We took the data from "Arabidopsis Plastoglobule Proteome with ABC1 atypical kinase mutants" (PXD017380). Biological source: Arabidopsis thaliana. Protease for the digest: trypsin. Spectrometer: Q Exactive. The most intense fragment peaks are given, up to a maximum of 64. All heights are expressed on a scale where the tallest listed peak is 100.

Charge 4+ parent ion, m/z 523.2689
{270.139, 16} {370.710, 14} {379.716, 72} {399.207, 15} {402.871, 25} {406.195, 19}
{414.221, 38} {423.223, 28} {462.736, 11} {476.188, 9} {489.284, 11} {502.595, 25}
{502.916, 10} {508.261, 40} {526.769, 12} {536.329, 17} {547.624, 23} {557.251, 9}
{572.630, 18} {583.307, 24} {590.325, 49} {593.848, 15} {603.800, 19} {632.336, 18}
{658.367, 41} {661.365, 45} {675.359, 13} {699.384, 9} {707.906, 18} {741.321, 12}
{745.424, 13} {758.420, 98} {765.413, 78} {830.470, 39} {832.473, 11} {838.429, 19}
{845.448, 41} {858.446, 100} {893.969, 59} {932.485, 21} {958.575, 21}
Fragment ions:
y(8): 830.470
y(9) +K: 958.575
y(10)^2 +I: 536.329
y(11)^2 +D: 593.848
y(12)^2 +E: 658.367
y(13)^2 +V: 707.906
y(14)^2 +D: 765.413
y(16)^2 +GE: 858.446
y(16)^3: 572.630
y(17)^2 +A: 893.969
y(13)-NH3^2: 699.384
Candidates, best first:
1. TAMAGEDVEDIKAKVEAANK (fairly confident, 90%)
Elemental formula: C87H148N24O33S
Backbone bonds with an ion: 9 of 19
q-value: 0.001
Measured neutral mass: 2089.046 Da
Residues the ladder does not order: T1-M3, G5-E6, A13-K20